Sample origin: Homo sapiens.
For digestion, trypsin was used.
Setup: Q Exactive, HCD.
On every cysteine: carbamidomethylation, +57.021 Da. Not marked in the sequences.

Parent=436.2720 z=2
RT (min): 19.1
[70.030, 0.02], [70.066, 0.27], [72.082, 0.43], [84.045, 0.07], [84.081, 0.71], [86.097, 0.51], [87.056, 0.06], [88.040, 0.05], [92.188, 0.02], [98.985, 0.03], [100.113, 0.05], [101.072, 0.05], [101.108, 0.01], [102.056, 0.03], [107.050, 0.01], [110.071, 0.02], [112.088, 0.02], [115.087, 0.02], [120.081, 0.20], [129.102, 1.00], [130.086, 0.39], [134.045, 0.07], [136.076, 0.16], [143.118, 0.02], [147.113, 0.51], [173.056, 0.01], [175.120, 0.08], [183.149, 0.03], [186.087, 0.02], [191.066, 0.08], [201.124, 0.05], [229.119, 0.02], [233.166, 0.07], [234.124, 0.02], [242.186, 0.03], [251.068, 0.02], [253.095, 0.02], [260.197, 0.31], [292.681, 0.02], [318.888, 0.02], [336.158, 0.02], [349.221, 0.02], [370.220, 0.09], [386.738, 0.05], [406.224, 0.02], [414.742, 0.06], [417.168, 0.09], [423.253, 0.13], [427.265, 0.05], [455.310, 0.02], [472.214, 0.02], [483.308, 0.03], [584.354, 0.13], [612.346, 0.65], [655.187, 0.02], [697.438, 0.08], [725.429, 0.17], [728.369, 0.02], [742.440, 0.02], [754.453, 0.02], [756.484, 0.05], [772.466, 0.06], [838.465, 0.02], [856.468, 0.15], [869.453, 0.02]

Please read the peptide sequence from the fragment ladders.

Taking the precursor at m/z 436.2720 with its charge of 2+, we get a neutral mass of 870.529 Da.

Stepping through the y ions from the C-terminus, beginning from water plus a proton (19.018):
y1 147.113: +128.095 = K
y2 260.197: +113.084 = L/I
y 772.466: +512.269 = residues left unassigned
Between the last y ion and the whole peptide (MH+): 99.07 = V

b ions in order from the N-terminus, measured from a proton (1.007):
b 370.220: +369.213 = residues left unassigned
b 483.308: +113.088 = L/I
b 612.346: +129.038 = E
b 725.429: +113.083 = L/I
The last b ion falls 128.10 short of MH+ minus water, which corresponds to K

Between the cleavages of b 370.220 and y 772.466, by the precursor mass: 270.14 = maybe N + R; order not shown

Sequence with mass gaps: V(270.14 Da)LELK. Read L as L or I.

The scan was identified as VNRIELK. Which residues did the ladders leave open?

Gap 270.14 -> NR (270.144)
The peptide's calculated mass is 870.529 Da.

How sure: 0.95
Fragment ions: Imm-V 72.082, Imm-E-H2O 84.045, Imm-K-NH3 84.081, Imm-L/I 86.097, Imm-N 87.056, Imm-K 101.108, Imm-E 102.056, Imm-R-NH3 112.088, y1-H2O 129.102, y1-NH3 130.086, y1 147.113, y2-H2O 242.186, y2 260.197, b3 370.220, y6++ 386.738, precursor-H2O++ 427.265, a4 455.310, b4 483.308, a5 584.354, b5 612.346, a6 697.438, b6 725.429, y6-H2O 754.453, y6 772.466